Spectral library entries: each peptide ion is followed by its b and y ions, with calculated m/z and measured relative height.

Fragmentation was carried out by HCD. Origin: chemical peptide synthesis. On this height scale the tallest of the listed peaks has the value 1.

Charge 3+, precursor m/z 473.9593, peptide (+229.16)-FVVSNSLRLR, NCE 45
[175.119, 0.530] [y1] [279.198, 0.020] [y4++] [288.203, 0.200] [y2]
[322.714, 0.030] [y5++] [377.239, 1.000] [b1] [379.735, 0.010] [y6++]
[423.251, 0.040] [y7++] [444.304, 0.020] [y3] [472.785, 0.070] [y8++]
[476.307, 0.870] [b2] [522.320, 0.070] [y9++] [557.388, 0.020] [y4]
[566.837, 0.020] [b8++] [575.375, 0.230] [b3] [662.407, 0.080] [b4]
[758.463, 0.040] [y6] [776.450, 0.040] [b5] [845.495, 0.060] [y7]
[863.482, 0.020] [b6] [944.564, 0.040] [y8]

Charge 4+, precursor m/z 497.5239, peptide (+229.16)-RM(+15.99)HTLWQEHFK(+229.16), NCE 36
[193.639, 0.050] [b1++] [262.176, 0.010] [y2++] [330.705, 0.230] [y3++]
[357.530, 0.010] [b6+++] [376.276, 0.600] [y1] [386.210, 0.040] [b4++]
[386.271, 0.020] [b1] [395.226, 0.030] [y4++] [400.217, 0.010] [b7+++]
[442.752, 0.080] [b5++] [459.256, 0.010] [y5++] [488.917, 0.030] [b9+++]
[523.344, 1.000] [y2] [535.792, 0.100] [b6++] [552.295, 0.050] [y6++]
[599.821, 0.150] [b7++] [608.837, 0.060] [y7++] [659.361, 0.050] [y8++]
[660.403, 0.200] [y3] [664.343, 0.150] [b8++] [727.891, 0.030] [y9++]
[732.872, 0.020] [b9++] [789.446, 0.070] [y4] [884.497, 0.010] [b5]
[917.504, 0.020] [y5] [1103.583, 0.010] [y6]

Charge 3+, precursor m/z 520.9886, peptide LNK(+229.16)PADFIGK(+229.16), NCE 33
[228.134, 0.050] [b2] [273.694, 0.020] [y3++] [293.200, 0.040] [b3++]
[341.726, 0.010] [b4++] [376.276, 0.080] [y1] [377.245, 0.040] [b5++]
[433.297, 1.000] [y2] [434.758, 0.030] [b6++] [488.787, 0.080] [y7++]
[508.292, 0.130] [b7++] [546.381, 0.330] [y3] [564.834, 0.020] [b8++]
[585.392, 0.260] [b3] [667.416, 0.080] [y8++] [693.450, 0.150] [y4]
[724.437, 0.020] [y9++] [808.477, 0.130] [y5] [868.509, 0.050] [b6]
[879.514, 0.040] [y6] [976.567, 0.030] [y7] [1015.577, 0.030] [b7]

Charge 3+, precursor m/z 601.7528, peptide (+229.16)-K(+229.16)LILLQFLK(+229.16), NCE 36
[294.218, 0.100] [b1++] [350.760, 0.340] [b2++] [376.276, 0.520] [y1]
[407.302, 1.000] [b3++] [463.844, 0.940] [b4++] [489.360, 0.550] [y2]
[520.386, 0.680] [b5++] [584.415, 0.680] [b6++] [587.428, 0.070] [b1]
[636.428, 0.560] [y3] [657.949, 0.210] [b7++] [700.512, 0.070] [b2]
[714.491, 0.070] [b8++] [764.487, 0.420] [y4] [813.596, 0.130] [b3]
[877.571, 0.300] [y5] [926.680, 0.140] [b4] [990.655, 0.230] [y6]
[1039.764, 0.140] [b5] [1103.739, 0.050] [y7] [1167.823, 0.060] [b6]
[1216.823, 0.040] [y8]

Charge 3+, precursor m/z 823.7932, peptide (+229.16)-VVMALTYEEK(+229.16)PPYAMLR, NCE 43
[175.119, 0.620] [y1] [288.203, 0.050] [y2] [329.239, 1.000] [b1]
[419.243, 0.080] [y3] [428.307, 0.760] [b2] [490.281, 0.090] [y4]
[559.348, 0.720] [b3] [602.857, 0.110] [y8++] [630.385, 0.720] [b4]
[653.344, 0.050] [y5] [667.379, 0.050] [y9++] [731.900, 0.050] [y10++]
[743.469, 0.320] [b5] [750.397, 0.190] [y6] [811.965, 0.190] [b10++]
[813.432, 0.070] [y11++] [844.516, 0.230] [b6] [847.449, 0.860] [y7]
[990.549, 0.060] [b13++] [1071.070, 0.030] [y16++] [1136.622, 0.100] [b8]
[1204.707, 0.080] [y8] [1265.665, 0.070] [b9] [1333.750, 0.060] [y9]
[1462.793, 0.060] [y10] [1625.856, 0.050] [y11] [1726.904, 0.060] [y12]

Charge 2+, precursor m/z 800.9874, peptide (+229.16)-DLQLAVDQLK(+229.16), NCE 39
[345.197, 1.000] [b1] [376.276, 0.660] [y1] [458.281, 0.390] [b2]
[489.360, 0.200] [y2] [586.340, 0.650] [b3] [617.418, 0.380] [y3]
[699.424, 0.310] [b4] [732.445, 0.180] [y4] [770.461, 0.320] [b5]
[831.514, 0.120] [y5] [869.529, 0.100] [b6] [902.551, 0.160] [y6]
[984.556, 0.220] [b7] [1015.635, 0.090] [y7] [1112.615, 0.060] [b8]
[1143.693, 0.030] [y8] [1225.699, 0.020] [b9] [1256.778, 0.030] [y9]